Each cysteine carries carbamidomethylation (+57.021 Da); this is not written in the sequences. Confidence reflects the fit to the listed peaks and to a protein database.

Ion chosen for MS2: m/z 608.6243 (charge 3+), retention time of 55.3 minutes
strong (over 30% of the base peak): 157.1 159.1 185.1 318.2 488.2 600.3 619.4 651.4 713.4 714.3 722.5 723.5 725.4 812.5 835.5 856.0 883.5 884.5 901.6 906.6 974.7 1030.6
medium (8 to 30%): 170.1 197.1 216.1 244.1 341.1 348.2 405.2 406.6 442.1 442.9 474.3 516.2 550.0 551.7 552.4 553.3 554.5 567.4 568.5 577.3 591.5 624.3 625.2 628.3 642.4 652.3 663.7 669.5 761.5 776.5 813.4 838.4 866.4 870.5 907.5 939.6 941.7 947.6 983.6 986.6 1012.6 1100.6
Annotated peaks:
185.1	y1
442.9	y3
628.3	y5
725.4	y6
838.4	y7
1100.6	y9
619.4	y10^2
856.0	y14^2
488.2	b4
986.6	b8
Match: INEMVHFDLPGQEER(+10.01)
Chance of being right: 0.99
Mods: a heavy SILAC label on R15 | Formula: C72[13C]6H120N18[15N]4O26S | Error: -2.0 ppm | Backbone bonds with an ion: 9 of 14 | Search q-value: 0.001 | Protein match: ATPase family AAA domain-containing protein 3A (ATAD3A, Q9NVI7) | Species: Homo sapiens | Observed mass: 1822.851 Da | Residues the ladder does not order: N2-M4, F7-D8, G11-Q12

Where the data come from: Taxonomy: Homo sapiens. Conditions of this sample: strain: HEK293 Flp-In T-REx; material: whole cell lysate; medium: SILAC DMEM high glucose with 10% dialyzed FBS; time: 72 h after siRNA transfection; silac mix: TRABD siRNA versus non-targeting siRNA. Digestion enzyme: trypsin. How were the spectra acquired? On Orbitrap Ascend, using HCD. Low-resolution MS/MS; allow 0.5 m/z on fragment masses.